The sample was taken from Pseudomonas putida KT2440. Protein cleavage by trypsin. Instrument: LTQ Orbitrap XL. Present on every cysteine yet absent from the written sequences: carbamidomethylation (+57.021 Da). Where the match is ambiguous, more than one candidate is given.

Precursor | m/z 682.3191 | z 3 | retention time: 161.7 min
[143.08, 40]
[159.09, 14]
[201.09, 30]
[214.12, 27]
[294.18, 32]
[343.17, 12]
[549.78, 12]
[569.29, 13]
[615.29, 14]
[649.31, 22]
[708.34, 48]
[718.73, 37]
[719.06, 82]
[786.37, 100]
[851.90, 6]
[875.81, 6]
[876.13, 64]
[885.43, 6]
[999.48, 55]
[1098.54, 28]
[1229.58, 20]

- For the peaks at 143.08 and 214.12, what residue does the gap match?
  Gap: 71.04 | Match: alanine (A) | Residue mass: 71.04

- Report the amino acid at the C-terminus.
  R, arginine.

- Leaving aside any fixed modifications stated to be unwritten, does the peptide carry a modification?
  None to report.

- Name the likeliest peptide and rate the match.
  AAAEMGVWMVNVHCSGGLR
ID confidence: 99%

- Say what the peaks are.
  143.08 → b2
159.09 → imm. W
201.09 → int(AE)
214.12 → b3
343.17 → b4
549.78 → y10++
615.29 → y11++
649.31 → y6
708.34 → y12++
786.37 → y7
851.90 → y15++
885.43 → y8
999.48 → y9
1098.54 → y10
1229.58 → y11

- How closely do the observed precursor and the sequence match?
  The error is -4.2 ppm, given a calculated m/z of 682.3220.